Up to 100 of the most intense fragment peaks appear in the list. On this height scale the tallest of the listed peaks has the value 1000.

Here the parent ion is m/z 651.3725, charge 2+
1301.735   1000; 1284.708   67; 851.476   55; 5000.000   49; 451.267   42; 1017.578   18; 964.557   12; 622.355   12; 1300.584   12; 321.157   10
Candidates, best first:
1. RQPIQLDIYR 45%
2. RQPIQLDLYR 45%
Assignments (top candidate): y2-NH3+ = 321.16, y3+ = 451.27, b7+ = 851.48, b8+ = 964.56, y8+ = 1017.58, precursor+ = 1301.74

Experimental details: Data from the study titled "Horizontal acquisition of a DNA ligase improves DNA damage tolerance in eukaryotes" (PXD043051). The sample analysed here came from Adineta vaga. Experimental condition: material: whole animal soluble protein extract. Cleavage enzyme: trypsin. Analysis was carried out on timsTOF Pro.